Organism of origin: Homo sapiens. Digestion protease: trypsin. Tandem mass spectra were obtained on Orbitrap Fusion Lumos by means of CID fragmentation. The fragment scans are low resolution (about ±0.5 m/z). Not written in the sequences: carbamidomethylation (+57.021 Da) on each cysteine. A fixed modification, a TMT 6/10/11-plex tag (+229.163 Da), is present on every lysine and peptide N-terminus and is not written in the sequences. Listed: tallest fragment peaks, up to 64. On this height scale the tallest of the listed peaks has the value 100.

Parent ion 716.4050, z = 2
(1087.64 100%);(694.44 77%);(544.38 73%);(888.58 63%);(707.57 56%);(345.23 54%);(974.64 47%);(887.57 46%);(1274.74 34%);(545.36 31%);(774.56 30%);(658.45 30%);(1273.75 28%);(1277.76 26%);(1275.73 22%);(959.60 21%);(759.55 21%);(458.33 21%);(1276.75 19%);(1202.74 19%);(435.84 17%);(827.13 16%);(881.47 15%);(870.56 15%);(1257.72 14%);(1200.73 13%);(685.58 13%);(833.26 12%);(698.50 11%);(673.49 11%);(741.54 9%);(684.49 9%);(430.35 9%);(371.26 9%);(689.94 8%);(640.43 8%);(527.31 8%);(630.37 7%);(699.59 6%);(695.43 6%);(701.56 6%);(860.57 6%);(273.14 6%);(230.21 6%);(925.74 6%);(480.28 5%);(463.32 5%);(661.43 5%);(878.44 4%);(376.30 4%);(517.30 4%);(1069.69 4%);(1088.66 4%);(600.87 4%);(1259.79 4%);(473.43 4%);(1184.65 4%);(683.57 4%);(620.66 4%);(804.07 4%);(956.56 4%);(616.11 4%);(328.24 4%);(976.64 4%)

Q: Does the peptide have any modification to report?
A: The answer is no.

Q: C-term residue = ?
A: It is arginine (R).

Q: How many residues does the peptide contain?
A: The peptide is 11 residues long.

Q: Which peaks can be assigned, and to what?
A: 1087.64 = y10+ | 544.38 = y5+ | 888.58 = b6+ | 707.57 = prec-H2O++ | 345.23 = y3+ or b1+ | 974.64 = y9+ | 887.57 = y8+ | 774.56 = y7+ | 658.45 = b4+ | 959.60 = b7+ | 759.55 = b5+ | 458.33 = b2+ | 870.56 = b6-H2O+ or y8-NH3+ | 1257.72 = b10+ | 1200.73 = b9+ | 673.49 = y6+ | 741.54 = b5-H2O+ | 430.35 = a2+ | 640.43 = b4-H2O+ | 630.37 = a4+ | 860.57 = a6+ | 517.30 = a3+ | 1088.66 = y10+ isotope | 473.43 = y4+ | 956.56 = y9-H2O+

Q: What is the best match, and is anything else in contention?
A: DLSLTEAQIGR
P(correct): 0.99